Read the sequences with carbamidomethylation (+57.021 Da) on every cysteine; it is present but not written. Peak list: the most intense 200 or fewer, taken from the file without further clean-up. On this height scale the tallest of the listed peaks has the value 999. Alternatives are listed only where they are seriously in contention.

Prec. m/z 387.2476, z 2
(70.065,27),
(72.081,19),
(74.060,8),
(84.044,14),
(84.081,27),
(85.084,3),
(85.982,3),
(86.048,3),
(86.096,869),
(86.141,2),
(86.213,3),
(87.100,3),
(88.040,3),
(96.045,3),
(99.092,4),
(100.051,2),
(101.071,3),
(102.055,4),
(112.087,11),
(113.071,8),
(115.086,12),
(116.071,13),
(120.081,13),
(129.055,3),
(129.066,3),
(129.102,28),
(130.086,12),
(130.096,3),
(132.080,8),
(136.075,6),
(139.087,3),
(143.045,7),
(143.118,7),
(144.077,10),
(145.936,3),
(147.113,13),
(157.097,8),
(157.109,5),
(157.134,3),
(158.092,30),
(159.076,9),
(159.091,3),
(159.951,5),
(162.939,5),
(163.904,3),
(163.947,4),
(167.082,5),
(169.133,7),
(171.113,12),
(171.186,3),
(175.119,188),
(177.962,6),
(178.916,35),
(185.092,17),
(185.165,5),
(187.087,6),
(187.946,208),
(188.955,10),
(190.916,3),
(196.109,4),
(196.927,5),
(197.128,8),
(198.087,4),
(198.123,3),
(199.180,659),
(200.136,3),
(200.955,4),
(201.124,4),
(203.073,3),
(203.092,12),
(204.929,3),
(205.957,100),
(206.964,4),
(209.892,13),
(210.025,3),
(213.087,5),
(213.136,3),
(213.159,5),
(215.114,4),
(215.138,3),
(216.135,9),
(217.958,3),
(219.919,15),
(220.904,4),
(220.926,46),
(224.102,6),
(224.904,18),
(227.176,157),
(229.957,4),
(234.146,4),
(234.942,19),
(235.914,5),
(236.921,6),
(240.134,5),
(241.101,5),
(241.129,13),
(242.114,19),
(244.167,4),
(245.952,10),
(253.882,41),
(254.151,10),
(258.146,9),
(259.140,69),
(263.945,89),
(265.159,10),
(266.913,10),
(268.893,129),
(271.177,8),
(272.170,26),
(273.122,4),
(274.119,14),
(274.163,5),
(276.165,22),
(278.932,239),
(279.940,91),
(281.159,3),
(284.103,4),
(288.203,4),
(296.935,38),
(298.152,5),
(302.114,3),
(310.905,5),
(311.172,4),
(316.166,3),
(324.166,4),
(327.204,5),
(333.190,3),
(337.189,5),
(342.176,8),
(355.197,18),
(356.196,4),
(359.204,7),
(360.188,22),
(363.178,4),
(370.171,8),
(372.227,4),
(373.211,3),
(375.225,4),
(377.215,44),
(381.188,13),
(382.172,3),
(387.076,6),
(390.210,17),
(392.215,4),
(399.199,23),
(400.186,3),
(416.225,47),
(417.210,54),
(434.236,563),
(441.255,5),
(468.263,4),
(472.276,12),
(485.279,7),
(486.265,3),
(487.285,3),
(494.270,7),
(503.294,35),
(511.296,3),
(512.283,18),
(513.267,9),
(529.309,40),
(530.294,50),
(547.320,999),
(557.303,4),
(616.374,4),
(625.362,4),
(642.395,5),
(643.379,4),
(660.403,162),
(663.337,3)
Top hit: LLIGTTR 99%
Modifications: none | Elemental formula: C34H64N10O10 | Explained intensity: 67% | Bonds covered: 6 of 6 | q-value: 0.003 | Precursor neutral mass: 772.481 Da
Peak identities:
- y5, 547.320
- L/I immonium, 86.096
- a2, 199.180
- y4, 434.236
- y1, 175.119
- y6, 660.403
- b2, 227.176
- y2-NH3, 259.140
- y4-NH3, 417.210
- y5-NH3, 530.294
- y4-H2O, 416.225
- y3, 377.215
- y5-H2O, 529.309
- y1-NH3, 158.092
- y2, 276.165
- y3-NH3, 360.188
- internal IG, 171.113
- R-NH3 immonium, 112.087
- y5-H2O++, 265.159
- internal GT, 159.076
- T immonium, 74.060
- internal IG-CO, 143.118
- y3-H2O, 359.204
- y6-H2O, 642.395
- y1-H2O, 157.109
- y5++, 274.163
- y6-NH3, 643.379
- internal IGTT, 373.211
- L/I immonium M+1, 87.100

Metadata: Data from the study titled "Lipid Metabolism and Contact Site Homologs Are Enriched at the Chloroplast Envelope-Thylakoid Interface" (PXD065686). Derived from Lathyrus oleraceus. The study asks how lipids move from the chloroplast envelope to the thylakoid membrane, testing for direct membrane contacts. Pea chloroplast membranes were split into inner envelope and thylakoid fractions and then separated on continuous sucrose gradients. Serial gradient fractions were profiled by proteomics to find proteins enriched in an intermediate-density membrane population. Proteolytic enzyme: trypsin. The instrument in this experiment was Orbitrap Eclipse.